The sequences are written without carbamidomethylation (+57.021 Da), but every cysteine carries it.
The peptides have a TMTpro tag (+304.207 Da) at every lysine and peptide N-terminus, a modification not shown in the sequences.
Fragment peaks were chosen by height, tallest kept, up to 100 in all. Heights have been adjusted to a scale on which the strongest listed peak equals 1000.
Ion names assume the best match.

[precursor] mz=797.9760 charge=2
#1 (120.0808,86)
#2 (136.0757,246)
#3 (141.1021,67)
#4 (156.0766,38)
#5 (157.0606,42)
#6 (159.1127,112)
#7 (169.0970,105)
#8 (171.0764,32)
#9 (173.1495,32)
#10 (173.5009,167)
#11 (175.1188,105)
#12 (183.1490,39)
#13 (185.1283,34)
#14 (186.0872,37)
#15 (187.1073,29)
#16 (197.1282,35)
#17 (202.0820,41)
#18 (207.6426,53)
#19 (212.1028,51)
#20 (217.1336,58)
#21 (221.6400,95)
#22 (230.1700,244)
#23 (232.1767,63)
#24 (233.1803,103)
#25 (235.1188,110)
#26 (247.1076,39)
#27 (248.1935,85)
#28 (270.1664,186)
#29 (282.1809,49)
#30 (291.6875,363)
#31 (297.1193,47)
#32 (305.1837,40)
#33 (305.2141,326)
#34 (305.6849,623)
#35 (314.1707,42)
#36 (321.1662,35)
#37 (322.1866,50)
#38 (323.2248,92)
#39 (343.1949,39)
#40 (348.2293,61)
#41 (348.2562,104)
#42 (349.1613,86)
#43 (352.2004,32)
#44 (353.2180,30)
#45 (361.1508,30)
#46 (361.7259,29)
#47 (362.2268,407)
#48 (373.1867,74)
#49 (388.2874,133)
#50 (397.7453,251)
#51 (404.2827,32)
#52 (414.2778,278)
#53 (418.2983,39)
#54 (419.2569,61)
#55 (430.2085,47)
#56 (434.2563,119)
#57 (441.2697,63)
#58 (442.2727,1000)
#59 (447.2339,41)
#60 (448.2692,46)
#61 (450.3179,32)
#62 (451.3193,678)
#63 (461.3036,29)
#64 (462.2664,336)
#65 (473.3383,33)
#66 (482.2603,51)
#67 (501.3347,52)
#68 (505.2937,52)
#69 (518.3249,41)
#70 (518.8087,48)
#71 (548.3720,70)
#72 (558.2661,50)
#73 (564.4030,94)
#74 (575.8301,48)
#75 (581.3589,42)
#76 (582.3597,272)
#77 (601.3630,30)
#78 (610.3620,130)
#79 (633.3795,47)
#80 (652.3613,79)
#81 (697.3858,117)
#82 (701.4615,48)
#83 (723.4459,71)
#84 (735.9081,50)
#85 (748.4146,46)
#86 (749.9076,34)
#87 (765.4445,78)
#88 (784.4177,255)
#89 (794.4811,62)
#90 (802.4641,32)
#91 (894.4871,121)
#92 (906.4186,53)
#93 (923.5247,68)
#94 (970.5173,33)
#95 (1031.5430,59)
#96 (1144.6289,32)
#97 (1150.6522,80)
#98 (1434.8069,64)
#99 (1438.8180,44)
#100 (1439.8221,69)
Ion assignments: y1 +K = 451.32; y2 +L = 564.40; y3 +H = 701.46; b1 +E = 434.26; b2 +A = 505.29; b3 +F = 652.36; b4 +L = 765.44; b5 +E = 894.49; b6 +H = 1031.54; b7 +L = 1144.63; imm(F) = 120.08; intact tag = 305.21
Peptide: EAFLEHLK [fairly high, 90%]
Molecular formula: C62[13C]14H121N13[15N]4O19; Error: -0.1 ppm; Cleavages seen: 7 of 7; Order taken from the database: none

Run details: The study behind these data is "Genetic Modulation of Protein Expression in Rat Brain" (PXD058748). The biological source of the sample is Rattus norvegicus. Conditions of this sample: material: whole brain. The protein sample was treated with trypsin for digestion. Tandem mass spectra were obtained on Orbitrap Fusion by means of HCD fragmentation.